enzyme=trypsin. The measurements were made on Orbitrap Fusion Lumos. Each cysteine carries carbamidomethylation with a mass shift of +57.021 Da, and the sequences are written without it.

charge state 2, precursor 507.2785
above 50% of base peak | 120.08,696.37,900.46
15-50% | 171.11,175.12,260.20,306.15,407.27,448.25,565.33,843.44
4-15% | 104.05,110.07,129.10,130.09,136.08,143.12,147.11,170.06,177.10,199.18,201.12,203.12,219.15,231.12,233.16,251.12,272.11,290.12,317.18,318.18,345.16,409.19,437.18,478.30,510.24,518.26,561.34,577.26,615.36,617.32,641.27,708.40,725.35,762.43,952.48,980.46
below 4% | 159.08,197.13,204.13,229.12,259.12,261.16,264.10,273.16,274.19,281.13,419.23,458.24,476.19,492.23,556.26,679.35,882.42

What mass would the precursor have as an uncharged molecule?
A neutral mass of 1012.542 Da follows from (m/z − 1.00728) × 2.

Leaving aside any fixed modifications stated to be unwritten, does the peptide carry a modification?
The answer is no.

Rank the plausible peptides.
LGFMSAFLK - 99%

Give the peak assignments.
104.05 [immonium M], 120.08 [immonium F], 129.10 [y1-H2O], 130.09 [y1-NH3], 143.12 [a2], 147.11 [y1], 159.08 [int. SA], 171.11 [b2], 233.16 [int. FL-CO], 260.20 [y2], 261.16 [int. FL], 306.15 [int. SAF], 318.18 [b3], 407.27 [y3], 419.23 [int. SAFL], 437.18 [int. FMSA], 478.30 [y4], 565.33 [y5], 679.35 [y6-NH3], 696.37 [y6], 843.44 [y7], 900.46 [y8]

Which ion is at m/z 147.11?
What appears at m/z 147.11 is y1, namely the last residue (K), charge 1+.

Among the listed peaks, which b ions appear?
b2 and b3.

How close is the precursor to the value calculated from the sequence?
The calculated m/z equals 507.2781; accordingly, the error equals +0.9 ppm.